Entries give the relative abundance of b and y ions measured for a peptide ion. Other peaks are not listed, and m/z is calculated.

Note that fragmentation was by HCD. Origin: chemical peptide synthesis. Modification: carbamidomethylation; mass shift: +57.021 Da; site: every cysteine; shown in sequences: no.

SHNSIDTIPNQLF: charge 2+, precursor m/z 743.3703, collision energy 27
166.086   9% y1+
225.098   7% b2+
279.170   14% y2+
339.141   2% b3+
407.229   5% y3+
426.173   4% b4+
539.257   10% b5+
604.289   37% b11++
618.325   80% y5+
654.284   6% b6+
660.831   15% b12++
731.409   3% y6+
755.332   16% b7+
868.416   100% b8+
1079.512   6% b10+
1207.570   20% b11+

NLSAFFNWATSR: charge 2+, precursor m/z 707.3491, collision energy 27
175.119   3% y1+
228.134   50% b2+
262.151   5% y2+
315.166   10% b3+
363.199   8% y3+
386.203   5% b4+
434.236   11% y4+
514.751   3% y8++
533.272   5% b5+
593.786   2% y10++
620.315   11% y5+
650.328   2% y11++
734.358   19% y6+
881.426   44% y7+
1028.495   49% y8+
1099.532   45% y9+
1186.564   100% y10+

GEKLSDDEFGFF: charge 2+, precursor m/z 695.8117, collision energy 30
166.086   100% y1+
187.071   9% b2+
313.155   54% y2+
315.166   10% b3+
370.176   6% y3+
428.250   19% b4+
515.282   10% b5+
517.245   9% y4+
630.309   15% b6+
745.336   10% b7+
874.379   35% b8+
1021.447   24% b9+
1078.469   92% b10+
1225.537   26% b11+

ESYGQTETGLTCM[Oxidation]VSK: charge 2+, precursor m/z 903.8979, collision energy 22
147.113   10% y1+
234.145   33% y2+
333.213   8% y3+
380.145   9% b3+
480.249   10% y4+
565.225   24% b5+
640.279   33% y5+
666.273   13% b6+
685.818   16% y12++
714.329   31% y13++
741.327   67% y6+
795.316   22% b7+
795.861   72% y14++
854.411   21% y7+
911.432   79% y8+
1012.480   96% y9+
1066.469   17% b10+
1141.523   64% y10+
1167.516   10% b11+
1242.570   100% y11+
1370.629   8% y12+
1427.651   33% y13+
1573.651   12% b14+
1660.683   7% b15+

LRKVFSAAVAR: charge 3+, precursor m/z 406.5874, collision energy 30
173.116   2% y3++
175.119   20% y1+
244.153   2% y5++
246.156   26% y2+
249.182   4% b4++
270.192   6% b2+
322.716   6% b5++
345.224   63% y3+
366.232   6% b6++
398.287   16% b3+
401.750   6% b7++
416.262   100% y4+
437.269   6% b8++
487.299   62% y5+
497.356   16% b4+
574.331   63% y6+
644.424   11% b5+
721.399   9% y7+
731.456   2% b6+
802.493   5% b7+
873.531   3% b8+

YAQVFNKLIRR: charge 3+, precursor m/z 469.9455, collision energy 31
175.119   14% y1+
235.108   16% b2+
343.245   1% y5++
363.166   5% b3+
400.267   4% y6++
473.801   33% y7++
523.335   50% y8++
557.388   1% y4+
587.364   100% y9++
622.883   78% y10++

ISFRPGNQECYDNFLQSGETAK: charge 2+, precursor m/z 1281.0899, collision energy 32
147.113   15% y1+
218.150   23% y2+
319.198   54% y3+
448.240   23% y4+
504.293   46% b4+
505.262   54% y5+
592.294   100% y6+
720.352   54% y7+
772.410   15% b7+
791.341   23% b13++
833.436   31% y8+
864.875   46% b14++
980.505   15% y9+
1094.548   54% y10+
1172.519   8% b20++
1181.032   8% y20++
1189.542   15% b10+
1208.037   15% b21++
1209.575   15% y11+
1224.548   15% y21++
1352.605   15% b11+
1467.632   69% b12+
1581.675   23% b13+
1728.744   31% b14+
1841.828   38% b15+
1969.886   31% b16+

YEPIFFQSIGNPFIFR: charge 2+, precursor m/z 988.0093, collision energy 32
175.119   6% y1+
293.113   47% b2+
322.187   26% y2+
390.166   11% b3+
435.271   4% y3+
503.250   5% b4+
650.318   5% b5+
679.393   41% y5+
793.436   19% y6+
841.956   18% y14++
850.457   100% y7+
963.541   41% y8+
1050.573   100% y9+
1178.632   68% y10+
1325.700   85% y11+
1472.769   77% y12+
1585.853   6% y13+
1682.905   11% y14+

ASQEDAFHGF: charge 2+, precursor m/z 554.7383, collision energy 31
159.076   51% b2+
166.086   8% y1+
223.108   14% y2+
287.135   10% b3+
347.153   5% y6++
360.167   90% y3+
416.178   11% b4+
472.199   13% b9++
475.704   24% y8++
507.235   47% y4+
519.220   17% y9++
531.205   3% b5+
578.272   49% y5+
693.299   84% y6+
822.342   100% y7+
950.400   22% y8+
1037.432   8% y9+

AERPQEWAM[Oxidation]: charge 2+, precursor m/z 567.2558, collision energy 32
166.053   100% y1+
201.087   3% b2+
237.090   54% y2+
356.175   3% b6++
357.188   22% b3+
423.170   6% y3+
449.214   6% b7++
484.733   8% b8++
582.299   11% b5+
711.342   53% b6+
777.324   2% y6+
897.421   33% b7+
933.425   2% y7+
968.458   36% b8+

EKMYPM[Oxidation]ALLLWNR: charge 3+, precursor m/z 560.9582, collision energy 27
175.119   6% y1+
258.145   2% b2+
289.162   8% y2+
294.666   8% y4++
325.154   3% b5++
351.208   3% y5++
389.185   2% b3+
398.672   8% b6++
434.191   22% b7++
475.241   76% y3+
490.733   10% b8++
547.275   7% b9++
552.249   10% b4+
565.313   17% y9++
588.325   92% y4+
603.817   2% b10++
701.409   100% y5+
796.337   7% b6+
814.493   17% y6+
867.374   28% b7+
885.531   16% y7+
980.458   13% b8+
1093.542   10% b9+